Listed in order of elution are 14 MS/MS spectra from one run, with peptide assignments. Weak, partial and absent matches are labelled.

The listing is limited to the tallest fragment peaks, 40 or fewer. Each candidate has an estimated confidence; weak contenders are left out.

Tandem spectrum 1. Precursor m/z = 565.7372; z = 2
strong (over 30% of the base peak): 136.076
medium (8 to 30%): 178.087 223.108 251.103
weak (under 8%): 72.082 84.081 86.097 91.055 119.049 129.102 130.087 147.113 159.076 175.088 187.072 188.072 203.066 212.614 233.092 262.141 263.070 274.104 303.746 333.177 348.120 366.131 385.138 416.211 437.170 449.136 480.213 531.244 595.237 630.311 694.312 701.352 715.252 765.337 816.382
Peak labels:
- 147.113: y1 +K
- 262.141: y2 +D
- 333.177: y3 +A
- 480.213: y4 +M[+15.9949]
- 595.237: y5 +D
- 694.312: y6 +V
- 765.337: y7 +A
- 251.103: b2 +YS
- 366.131: b3 +D
- 437.170: b4 +A
- 129.102: y1-H2O
- 130.087: y1-NH3
- 416.211: y4-CH4SO
- 531.244: y5-CH4SO
- 630.311: y6-CH4SO
- 701.352: y7-CH4SO
- 233.092: b2-H2O
- 348.120: b3-H2O
- 223.108: a2
- 159.076: int. DA-CO
- 187.072: int. DA
- 203.066: int. SD
- 263.070: int. DM[+15.9949]
- 274.104: int. SDA
- 449.136: int. DM[+15.9949]AD
- 72.082: imm V
- 84.081: imm K-NH3
- 136.076: imm Y
Suggested sequence: YSDAVDM[+15.9949]ADK [very strong, 99%]

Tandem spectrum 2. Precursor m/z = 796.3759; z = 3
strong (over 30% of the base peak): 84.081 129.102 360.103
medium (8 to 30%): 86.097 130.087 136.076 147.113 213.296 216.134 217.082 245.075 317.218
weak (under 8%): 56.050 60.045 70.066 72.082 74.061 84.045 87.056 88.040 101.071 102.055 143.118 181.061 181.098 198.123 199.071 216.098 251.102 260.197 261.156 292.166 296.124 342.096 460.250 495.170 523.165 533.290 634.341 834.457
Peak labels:
- 147.113: y1 +K
- 74.061: y1^2+
- 260.197: y2 +I
- 317.218: y3 +G
- 533.290: y5 +SE
- 634.341: y6 +T
- 834.457: y8 +SL
- 245.075: b2 +DE
- 360.103: b3 +D
- 523.165: b4 +Y
- 129.102: y1-H2O
- 130.087: y1-NH3
- 342.096: b3-H2O
- 88.040: a1
- 217.082: a2
- 495.170: a4
- 198.123: int. SK-H2O
- 216.098: int. NT
- 216.134: int. SK
- 292.166: int. YK
- 60.045: imm S
- 72.082: imm V
- 84.045: imm E-H2O
- 84.081: imm K-NH3
- 86.097: imm L/I
- 87.056: imm N
- 102.055: imm E
- 136.076: imm Y
Suggested sequence: DEDYKVDEESKNTSLTSEGIK [strong, 90%]

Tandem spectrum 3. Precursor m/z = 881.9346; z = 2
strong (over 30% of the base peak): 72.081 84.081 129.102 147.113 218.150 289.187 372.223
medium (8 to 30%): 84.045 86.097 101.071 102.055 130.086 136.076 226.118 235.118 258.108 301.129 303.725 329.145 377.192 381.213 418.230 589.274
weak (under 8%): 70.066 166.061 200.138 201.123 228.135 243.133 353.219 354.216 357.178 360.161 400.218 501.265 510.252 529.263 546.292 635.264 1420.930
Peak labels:
- 147.113: y1 +K
- 218.150: y2 +A
- 289.187: y3 +A
- 418.230: y4 +E
- 546.292: y5 +Q
- 377.192: b3 +YGR
- 589.274: b5 +PD
- 129.102: y1-H2O
- 130.086: y1-NH3
- 200.138: y2-H2O
- 201.123: y2-NH3
- 400.218: y4-H2O
- 529.263: y5-NH3
- 228.135: int. VQ
- 243.133: int. LE
- 258.108: int. QE
- 329.145: int. QEA
- 357.178: int. EVQ
- 70.066: imm P
- 72.081: imm V
- 84.045: imm E-H2O
- 84.081: imm K-NH3
- 86.097: imm L/I
- 101.071: imm Q
- 102.055: imm E
- 136.076: imm Y
Suggested sequence: YGRPDASLEEVQEAAK [strong, 90%]

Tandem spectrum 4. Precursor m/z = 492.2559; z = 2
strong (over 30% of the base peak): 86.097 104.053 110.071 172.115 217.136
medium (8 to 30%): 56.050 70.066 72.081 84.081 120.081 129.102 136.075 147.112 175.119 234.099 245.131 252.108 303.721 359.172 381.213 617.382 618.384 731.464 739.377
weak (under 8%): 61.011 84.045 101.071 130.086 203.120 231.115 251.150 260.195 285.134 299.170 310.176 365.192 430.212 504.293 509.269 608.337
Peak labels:
- 147.112: y1 +K
- 310.176: y2 +Y
- 381.213: y3 +A
- 509.269: y4 +Q
- 608.337: y5 +V
- 739.377: y6 +M
- 245.131: b2 +MI
- 129.102: y1-H2O
- 130.086: y1-NH3
- 217.136: a2
- 203.120: int. MV-CO
- 231.115: int. MV
- 299.170: int. VQA
- 359.172: int. MVQ
- 430.212: int. MVQA
- 72.081: imm V
- 84.045: imm Q-NH3
- 84.081: imm K-NH3
- 86.097: imm L/I
- 101.071: imm Q
- 104.053: imm M
- 136.075: imm Y
Suggested sequence: MIMVQAYK [very strong, 99%]
Looks chimeric with: GGHLLVMVR, charge 2, m/z 491.29; its peaks: y1 175.119, b3 252.108, b4 365.192, y4 504.293, y5 617.382

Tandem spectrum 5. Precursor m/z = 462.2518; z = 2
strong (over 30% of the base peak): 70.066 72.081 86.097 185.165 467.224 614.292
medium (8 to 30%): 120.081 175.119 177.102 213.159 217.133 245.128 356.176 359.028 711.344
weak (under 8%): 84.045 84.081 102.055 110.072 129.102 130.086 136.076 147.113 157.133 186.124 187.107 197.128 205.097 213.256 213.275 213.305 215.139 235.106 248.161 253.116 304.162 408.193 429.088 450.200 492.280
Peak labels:
- 175.119: y1 +R
- 304.162: y2 +E
- 467.224: y3 +Y
- 614.292: y4 +F
- 711.344: y5 +P
- 356.176: y5^2+
- 213.159: b2 +LV
- 450.200: y3-NH3
- 185.165: a2
- 197.128: int. VP
- 217.133: int. PF-CO
- 245.128: int. PF
- 408.193: int. PFY
- 70.066: imm P
- 72.081: imm V
- 84.045: imm E-H2O
- 86.097: imm L/I
- 102.055: imm E
- 120.081: imm F
- 136.076: imm Y
Suggested sequence: LVPFYER [very strong, 98%]

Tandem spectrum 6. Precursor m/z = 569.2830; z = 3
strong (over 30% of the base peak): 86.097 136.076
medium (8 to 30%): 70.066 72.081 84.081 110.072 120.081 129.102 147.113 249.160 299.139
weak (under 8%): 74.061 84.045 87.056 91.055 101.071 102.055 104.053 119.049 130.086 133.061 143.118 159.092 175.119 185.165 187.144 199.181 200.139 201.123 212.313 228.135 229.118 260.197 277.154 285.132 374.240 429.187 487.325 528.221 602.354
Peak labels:
- 147.113: y1 +K
- 74.061: y1^2+
- 260.197: y2 +L
- 374.240: y3 +N
- 487.325: y4 +I
- 602.354: y5 +D
- 129.102: y1-H2O
- 130.086: y1-NH3
- 299.139: a2
- 200.139: int. IN-CO
- 201.123: int. DI-CO
- 228.135: int. IN
- 229.118: int. DI
- 84.081: imm K-NH3
- 86.097: imm L/I
- 87.056: imm N
- 110.072: imm H
- 120.081: imm F
- 136.076: imm Y
Suggested sequence: YYGDFHALHDINLK [strong, 90%]

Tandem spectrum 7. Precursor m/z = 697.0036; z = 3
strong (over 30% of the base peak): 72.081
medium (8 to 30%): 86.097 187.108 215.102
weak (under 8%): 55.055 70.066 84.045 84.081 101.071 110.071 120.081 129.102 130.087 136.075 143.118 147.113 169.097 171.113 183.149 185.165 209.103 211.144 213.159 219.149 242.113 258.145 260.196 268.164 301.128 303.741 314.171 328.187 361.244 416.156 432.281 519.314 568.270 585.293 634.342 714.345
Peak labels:
- 147.113: y1 +K
- 260.196: y2 +L
- 361.244: y3 +T
- 432.281: y4 +A
- 519.314: y5 +S
- 634.342: y6 +D
- 215.102: b2 +VD
- 314.171: b3 +V
- 129.102: y1-H2O
- 130.087: y1-NH3
- 187.108: a2
- 143.118: int. GI-CO
- 171.113: int. GI
- 185.165: int. VL-CO
- 209.103: int. HA
- 213.159: int. VL
- 301.128: int. YH
- 328.187: int. DVL
- 416.156: int. DYH
- 72.081: imm V
- 84.045: imm E-H2O
- 84.081: imm K-NH3
- 86.097: imm L/I
- 110.071: imm H
- 136.075: imm Y
Suggested sequence: VDVLDYHAGDEAGIDSATLK [strong, 90%]

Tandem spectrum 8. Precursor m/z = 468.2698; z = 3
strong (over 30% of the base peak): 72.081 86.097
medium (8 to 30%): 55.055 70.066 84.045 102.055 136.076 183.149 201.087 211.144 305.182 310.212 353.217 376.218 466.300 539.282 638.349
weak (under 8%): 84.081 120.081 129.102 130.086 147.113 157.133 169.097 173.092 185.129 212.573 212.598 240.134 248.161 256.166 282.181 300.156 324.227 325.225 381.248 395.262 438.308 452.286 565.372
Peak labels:
- 147.113: y1 +K
- 248.161: y2 +T
- 305.182: y3 +G
- 376.218: y4 +A
- 539.282: y5 +Y
- 638.349: y6 +V
- 185.129: b2 +IA
- 256.166: b3 +A
- 353.217: b4 +P
- 466.300: b5 +L
- 565.372: b6 +V
- 129.102: y1-H2O
- 130.086: y1-NH3
- 157.133: a2
- 325.225: a4
- 438.308: a5
- 169.097: int. AP
- 173.092: int. AE-CO
- 183.149: int. PL-CO
- 201.087: int. AE
- 211.144: int. PL
- 240.134: int. AAP
- 282.181: int. APL
- 300.156: int. VAE
- 310.212: int. PLV
- 381.248: int. APLV
- 70.066: imm P
- 72.081: imm V
- 84.045: imm E-H2O
- 84.081: imm K-NH3
- 86.097: imm L/I
- 102.055: imm E
- 136.076: imm Y
Suggested sequence: IAAPLVAEVYAGTK [very strong, 99%]

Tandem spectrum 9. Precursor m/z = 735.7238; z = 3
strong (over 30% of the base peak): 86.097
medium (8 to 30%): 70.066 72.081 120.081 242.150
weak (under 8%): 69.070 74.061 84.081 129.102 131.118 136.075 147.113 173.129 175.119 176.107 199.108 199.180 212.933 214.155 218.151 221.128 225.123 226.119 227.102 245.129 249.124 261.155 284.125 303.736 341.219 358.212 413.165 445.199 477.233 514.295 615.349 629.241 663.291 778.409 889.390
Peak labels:
- 147.113: y1 +K
- 74.061: y1^2+
- 261.155: y2 +N
- 477.233: y4 +TD
- 663.291: y6 +GE
- 889.390: y8 +PE
- 445.199: y8^2+
- 249.124: b2 +FT
- 129.102: y1-H2O
- 221.128: a2
- 199.108: int. PE-CO
- 227.102: int. PE
- 245.129: int. PF
- 284.125: int. PEG
- 358.212: int. PFI
- 413.165: int. PEGE
- 629.241: int. PEGETD
- 70.066: imm P
- 84.081: imm K-NH3
- 86.097: imm L/I
- 120.081: imm F
Suggested sequence: FTTNLRPFIIIPEGETDNK [strong, 90%]

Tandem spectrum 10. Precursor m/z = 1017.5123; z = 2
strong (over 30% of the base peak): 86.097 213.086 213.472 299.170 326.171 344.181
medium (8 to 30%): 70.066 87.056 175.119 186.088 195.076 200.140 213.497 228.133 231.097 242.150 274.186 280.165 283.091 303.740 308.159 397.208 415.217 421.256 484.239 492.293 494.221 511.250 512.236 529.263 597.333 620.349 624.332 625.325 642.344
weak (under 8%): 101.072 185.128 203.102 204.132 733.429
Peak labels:
- 175.119: y1 +R
- 274.186: y2 +V
- 421.256: y3 +F
- 492.293: y4 +A
- 620.349: y5 +Q
- 733.429: y6 +L
- 231.097: b2 +ET
- 344.181: b3 +L
- 415.217: b4 +A
- 529.263: b5 +N
- 642.344: b6 +I
- 213.086: b2-H2O
- 326.171: b3-H2O
- 397.208: b4-H2O
- 511.250: b5-H2O
- 512.236: b5-NH3
- 624.332: b6-H2O
- 625.325: b6-NH3
- 203.102: a2
- 185.128: int. LA
- 186.088: int. AN
- 200.140: int. NI-CO
- 228.133: int. NI
- 242.150: int. IQ
- 299.170: int. LAN
- 86.097: imm L/I
- 87.056: imm N
- 101.072: imm Q
Suggested sequence: ETLANIQATDEDLQAFVR [very strong, 99%]

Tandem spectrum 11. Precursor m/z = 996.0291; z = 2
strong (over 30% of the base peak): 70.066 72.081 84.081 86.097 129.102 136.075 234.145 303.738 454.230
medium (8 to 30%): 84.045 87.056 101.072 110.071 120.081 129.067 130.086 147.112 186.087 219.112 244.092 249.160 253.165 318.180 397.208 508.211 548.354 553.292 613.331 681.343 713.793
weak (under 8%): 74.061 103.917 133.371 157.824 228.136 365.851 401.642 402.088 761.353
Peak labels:
- 147.112: y1 +K
- 234.145: y2 +S
- 397.208: y3 +Y
- 454.230: y4 +G
- 553.292: y5 +V
- 613.331: b5
- 129.102: y1-H2O
- 130.086: y1-NH3
- 253.165: b2-NH3
- 228.136: int. QV
- 244.092: int. DQ
- 72.081: imm V
- 84.045: imm E-H2O
- 84.081: imm K-NH3
- 86.097: imm L/I
- 101.072: imm Q
- 136.075: imm Y
Suggested sequence: LRVEDIIGEGLDQVGYSK [strong, 90%]

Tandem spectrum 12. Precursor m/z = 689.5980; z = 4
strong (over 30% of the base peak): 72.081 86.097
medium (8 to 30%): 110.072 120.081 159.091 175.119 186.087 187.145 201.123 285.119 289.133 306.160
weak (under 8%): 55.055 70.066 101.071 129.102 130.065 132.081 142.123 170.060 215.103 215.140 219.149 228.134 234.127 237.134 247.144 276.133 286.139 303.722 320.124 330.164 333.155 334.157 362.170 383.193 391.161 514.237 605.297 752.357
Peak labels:
- 175.119: y1 +R
- 514.237: y4 +SHD
- 215.140: b2 +LT
- 330.164: b3 +D
- 605.297: b6 +FGA
- 752.357: b7 +F
- 187.145: a2
- 201.123: int. IS
- 215.103: int. VD
- 219.149: int. FV-CO
- 228.134: int. LGG
- 237.134: int. VH
- 247.144: int. FV
- 276.133: int. FGA
- 286.139: int. DLG
- 320.124: int. DFG
- 362.170: int. FVD
- 391.161: int. DFGA
- 72.081: imm V
- 86.097: imm L/I
- 110.072: imm H
- 120.081: imm F
Suggested sequence: LTDFGAFVDLGGVDGLVHVSEISHDR [weak, 60%]; another sequence or form [weak, 40%]

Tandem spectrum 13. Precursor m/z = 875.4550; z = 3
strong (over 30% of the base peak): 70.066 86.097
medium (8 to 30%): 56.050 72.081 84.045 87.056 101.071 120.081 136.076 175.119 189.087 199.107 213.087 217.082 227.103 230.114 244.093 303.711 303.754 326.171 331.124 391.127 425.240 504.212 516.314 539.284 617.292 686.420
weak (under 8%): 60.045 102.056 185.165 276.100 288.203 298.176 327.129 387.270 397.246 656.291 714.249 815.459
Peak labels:
- 175.119: y1 +R
- 288.203: y2 +L
- 387.270: y3 +V
- 516.314: y4 +E
- 686.420: y6 +GI
- 815.459: y7 +E
- 217.082: b2 +SE
- 331.124: b3 +N
- 656.291: b6 +PDL
- 60.045: a1
- 189.087: a2
- 199.107: int. PE-CO
- 213.087: int. PD
- 227.103: int. PE
- 244.093: int. EN
- 276.100: int. QM[+15.9949]
- 326.171: int. PDL
- 327.129: int. NPD
- 391.127: int. DQM[+15.9949]
- 425.240: int. PDLV
- 504.212: int. LDQM[+15.9949]
- 70.066: imm P
- 72.081: imm V
- 84.045: imm E-H2O
- 86.097: imm L/I
- 87.056: imm N
- 101.071: imm Q
- 102.056: imm E
Suggested sequence: SENPDLVLLDQM[+15.9949]LPEVEGIEVLR [strong, 90%]

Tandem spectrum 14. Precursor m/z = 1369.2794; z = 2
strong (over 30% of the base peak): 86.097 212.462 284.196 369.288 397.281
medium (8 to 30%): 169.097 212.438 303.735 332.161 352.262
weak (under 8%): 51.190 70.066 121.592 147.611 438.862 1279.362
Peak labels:
- 284.196: b3 +LGL
- 397.281: b4 +I
- 369.288: a4
- 169.097: int. PA
- 332.161: int. PAY
- 70.066: imm P
- 86.097: imm L/I
Suggested sequence: LGLILPAYNEEEVLPTTLNVLQGIK [weak, 60%]; another sequence or form [weak, 40%]

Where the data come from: The sample was prepared from Fructobacillus tropaeoli. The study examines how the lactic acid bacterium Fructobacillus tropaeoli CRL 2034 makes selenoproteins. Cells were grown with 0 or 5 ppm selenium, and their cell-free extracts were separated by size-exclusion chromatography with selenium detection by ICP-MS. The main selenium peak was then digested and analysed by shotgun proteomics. Cell-free extract separated by SEC (Superdex 200) with ICP-MS detection of Se; main peak collected, reduced (DTT), alkylated (iodoacetamide), trypsin digested on filter; nanoLC C18 90 min gradient, Q Exactive HF MS/MS. Experimental condition: strain: CRL 2034; material: cell-free extract; medium: MRSf; time: 24 h growth; extract: size-exclusion chromatography selenium peak fraction, trypsin digest. Protease: trypsin. These are HCD spectra acquired on Q Exactive HF.